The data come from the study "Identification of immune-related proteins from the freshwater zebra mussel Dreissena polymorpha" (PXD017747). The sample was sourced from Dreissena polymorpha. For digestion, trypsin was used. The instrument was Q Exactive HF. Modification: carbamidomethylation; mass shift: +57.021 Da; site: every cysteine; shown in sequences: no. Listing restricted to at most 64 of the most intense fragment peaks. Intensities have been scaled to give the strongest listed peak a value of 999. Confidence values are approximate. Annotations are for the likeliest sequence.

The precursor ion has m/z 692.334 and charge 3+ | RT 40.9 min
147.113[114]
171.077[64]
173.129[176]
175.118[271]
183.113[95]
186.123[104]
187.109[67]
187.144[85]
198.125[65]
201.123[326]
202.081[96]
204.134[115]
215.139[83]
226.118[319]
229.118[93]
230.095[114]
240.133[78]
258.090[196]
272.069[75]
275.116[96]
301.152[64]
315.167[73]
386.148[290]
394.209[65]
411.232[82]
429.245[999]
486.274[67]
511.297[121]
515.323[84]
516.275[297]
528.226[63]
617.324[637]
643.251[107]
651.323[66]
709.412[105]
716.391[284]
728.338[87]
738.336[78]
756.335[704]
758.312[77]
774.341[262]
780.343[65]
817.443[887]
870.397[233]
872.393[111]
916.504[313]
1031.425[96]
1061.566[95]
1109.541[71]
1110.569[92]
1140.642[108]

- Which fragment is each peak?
  147.113 y1 +K
204.134 y2 +G
429.245 y4 +PQ
516.275 y5 +S
617.324 y6 +T
716.391 y7 +V
817.443 y8 +T
916.504 y9 +V
651.323 y12++ +PCQ
774.341 b7
1031.425 b9 +PC
872.393 b16++
186.123 y2-H2O
187.109 y2-NH3
315.167 y3-NH3
411.232 y4-H2O
272.069 b2-H2O
528.226 b5-H2O
643.251 b6-H2O
756.335 b7-H2O
173.129 int(VT-CO)
183.113 int(VT-H2O)
198.125 int(PQ-CO)
201.123 int(VT)
226.118 int(PQ)
229.118 int(DL)
230.095 int(PC-CO)
258.090 int(PC)
386.148 int(PCQ)

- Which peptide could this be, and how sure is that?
  ECGKADLPCQVTVTSPQGK
Confidence: high, 99%
Next best: -

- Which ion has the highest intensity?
  m/z 429.245 = y4; the last 4 residues (PQGK), charge 1+.